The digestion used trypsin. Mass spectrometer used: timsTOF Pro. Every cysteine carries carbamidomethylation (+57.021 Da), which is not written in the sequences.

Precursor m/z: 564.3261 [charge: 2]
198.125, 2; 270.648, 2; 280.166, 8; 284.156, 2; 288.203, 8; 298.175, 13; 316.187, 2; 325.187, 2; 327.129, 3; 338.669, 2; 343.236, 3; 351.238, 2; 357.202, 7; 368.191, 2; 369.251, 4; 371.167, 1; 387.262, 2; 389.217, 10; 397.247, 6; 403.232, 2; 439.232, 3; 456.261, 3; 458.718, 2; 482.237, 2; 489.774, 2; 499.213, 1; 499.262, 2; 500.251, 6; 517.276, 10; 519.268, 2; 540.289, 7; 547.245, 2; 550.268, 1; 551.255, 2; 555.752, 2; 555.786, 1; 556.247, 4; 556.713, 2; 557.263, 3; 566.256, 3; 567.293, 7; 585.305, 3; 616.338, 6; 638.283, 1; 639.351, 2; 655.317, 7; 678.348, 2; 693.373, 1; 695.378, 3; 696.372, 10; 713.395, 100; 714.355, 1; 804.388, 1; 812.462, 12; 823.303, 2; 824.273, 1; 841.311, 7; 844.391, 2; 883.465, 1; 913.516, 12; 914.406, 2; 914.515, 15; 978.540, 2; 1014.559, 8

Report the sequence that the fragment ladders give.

Precursor (2+) at m/z 564.3261: neutral mass 1126.638 Da.

y ladder from the C-terminus, baseline water + proton = 19.018:
y(n) 389.217: +370.199 = an unassigned stretch
y(n) 517.276: +128.059 = Q
y(n) 616.338: +99.062 = V
y(n) 713.395: +97.057 = P
y(n) 812.462: +99.067 = V
y(n) 913.516: +101.054 = T
y(n) 1014.559: +101.043 = T
Interval from the last y ion to the full peptide (MH+): 113.09 = L/I

The steps fix LTTVPVQ<370.199>, where a mass stands for residues that they leave open. Mass does not tell L from I, so L stands for either.

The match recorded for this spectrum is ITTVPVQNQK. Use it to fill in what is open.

- NQK: calculated 370.196, observed 370.199
Its calculated mass is 1126.635 Da, and the precursor gives 1126.638.

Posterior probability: 0.99
Annotation: b3-H2O+ (298.18), b3+ (316.19), int. PVQ (325.19), y6++ (357.20), int. QNQ (371.17), y3+ (389.22), b4-H2O+ (397.25), int. PVQN (439.23), y4-H2O+ (499.26), y4-NH3+ (500.25), y4+ (517.28), int. PVQNQ (567.29), y5+ (616.34), y6-NH3+ (696.37), y6+ (713.40), y7+ (812.46), y8+ (913.52), y9+ (1014.56)